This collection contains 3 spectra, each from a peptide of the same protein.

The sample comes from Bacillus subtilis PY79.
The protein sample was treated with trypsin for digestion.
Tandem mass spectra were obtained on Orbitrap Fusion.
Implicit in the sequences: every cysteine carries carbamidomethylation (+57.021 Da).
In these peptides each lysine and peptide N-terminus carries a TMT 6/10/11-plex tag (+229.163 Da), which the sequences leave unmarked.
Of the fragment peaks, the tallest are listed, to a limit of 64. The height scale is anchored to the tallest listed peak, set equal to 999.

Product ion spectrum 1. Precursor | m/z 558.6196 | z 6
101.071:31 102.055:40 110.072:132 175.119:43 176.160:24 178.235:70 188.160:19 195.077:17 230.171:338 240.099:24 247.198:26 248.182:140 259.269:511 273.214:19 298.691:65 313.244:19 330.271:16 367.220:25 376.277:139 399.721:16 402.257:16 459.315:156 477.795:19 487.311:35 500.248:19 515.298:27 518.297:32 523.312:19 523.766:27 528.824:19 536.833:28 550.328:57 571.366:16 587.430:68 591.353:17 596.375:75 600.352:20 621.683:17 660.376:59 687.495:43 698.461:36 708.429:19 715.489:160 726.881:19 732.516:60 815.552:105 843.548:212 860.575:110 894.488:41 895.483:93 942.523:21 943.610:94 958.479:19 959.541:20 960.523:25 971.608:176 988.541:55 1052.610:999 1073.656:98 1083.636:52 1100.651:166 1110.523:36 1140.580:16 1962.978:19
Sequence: KQQQEM(ox)EKEQNDQSDHHM(ox)K
Match confidence: 0.99
Annotation: 230.171 is whole tag, 843.548 is b3+, 971.608 is b4+, 1100.651 is b5+, 715.489 is b2+, 459.315 is y2-CH4SO+, 376.277 is y1+, 110.072 is immonium H, 815.552 is a3+, 943.610 is a4+, 596.375 is y3-CH4SO+, 587.430 is b1+, 660.376 is y3+, 687.495 is a2+, 102.055 is immonium E, 698.461 is b2-NH3+, 1110.523 is y7-NH3+, 101.071 is immonium Q, 523.312 is y2+, 500.248 is y6++, 477.795 is b4-NH3++, 621.683 is b9+++

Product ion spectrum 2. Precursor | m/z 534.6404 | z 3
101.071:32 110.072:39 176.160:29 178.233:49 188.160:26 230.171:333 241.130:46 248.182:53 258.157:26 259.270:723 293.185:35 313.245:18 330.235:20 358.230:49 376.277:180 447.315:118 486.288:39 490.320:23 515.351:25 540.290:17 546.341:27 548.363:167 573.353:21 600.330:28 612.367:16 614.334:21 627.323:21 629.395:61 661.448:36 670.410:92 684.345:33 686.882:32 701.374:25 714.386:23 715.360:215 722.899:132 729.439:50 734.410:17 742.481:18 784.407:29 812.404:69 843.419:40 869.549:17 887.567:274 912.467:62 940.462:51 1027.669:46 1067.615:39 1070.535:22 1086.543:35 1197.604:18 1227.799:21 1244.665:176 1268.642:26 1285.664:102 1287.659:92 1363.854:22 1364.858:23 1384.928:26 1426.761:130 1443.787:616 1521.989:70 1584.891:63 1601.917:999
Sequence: QQNDQLNRK
Match confidence: 0.99
Annotation: 1601.917 is precursor+, 230.171 is whole tag, 887.567 is y5+, 715.360 is b4+, 376.277 is y1+, 629.395 is y3-NH3+, 358.230 is b1+, 843.419 is b5+, 486.288 is b2+, 101.071 is immonium Q, 600.330 is b3+, 515.351 is y2-NH3+, 614.334 is y8-NH3++, 330.235 is a1+, 742.481 is y4-NH3+

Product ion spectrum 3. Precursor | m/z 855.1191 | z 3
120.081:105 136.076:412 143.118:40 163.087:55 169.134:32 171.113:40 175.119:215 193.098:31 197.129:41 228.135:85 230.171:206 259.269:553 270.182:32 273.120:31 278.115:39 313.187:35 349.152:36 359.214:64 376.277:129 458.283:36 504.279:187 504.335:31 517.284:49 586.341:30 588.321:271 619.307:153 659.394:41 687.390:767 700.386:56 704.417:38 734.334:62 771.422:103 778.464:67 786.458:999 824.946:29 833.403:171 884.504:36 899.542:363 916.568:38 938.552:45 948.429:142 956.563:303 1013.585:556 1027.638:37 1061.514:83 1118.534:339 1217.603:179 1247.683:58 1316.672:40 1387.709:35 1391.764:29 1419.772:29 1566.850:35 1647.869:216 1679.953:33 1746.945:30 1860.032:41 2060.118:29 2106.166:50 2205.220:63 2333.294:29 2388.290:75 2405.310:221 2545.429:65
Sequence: DATAVVLGGYAVVGIDVDDTLDR
Match confidence: 0.99
Annotation: 786.458 is b6+, 687.390 is b5+, 1013.585 is b9+, 136.076 is immonium Y, 899.542 is b7+, 1118.534 is y10+, 956.563 is b8+, 588.321 is b4+, 175.119 is y1+, 230.171 is whole tag, 504.279 is y4+, 1217.603 is y11+, 833.403 is y7+, 619.307 is y5+, 948.429 is y8+, 228.135 is internal LGG, 1061.514 is y9+, 734.334 is y6+, 1247.683 is b11+, 517.284 is b3+, 938.552 is b8-H2O+, 659.394 is a5+, 143.118 is internal AV-CO, 1316.672 is y12+, 171.113 is internal AV, 278.115 is internal GGY, 349.152 is internal GGYA, 1387.709 is y13+, 270.182 is internal AVV, 273.120 is y2-NH3+

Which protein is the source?
Probable spore germination lipoprotein YlaJ (ylaJ, O07634).

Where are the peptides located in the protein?
DATAVVLGGYAVVGIDVDDTLDR (75-97), QQNDQLNRK (178-186), KQQQEMEKEQNDQSDHHMK (186-204).

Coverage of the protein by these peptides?
24% (50 of 209 residues).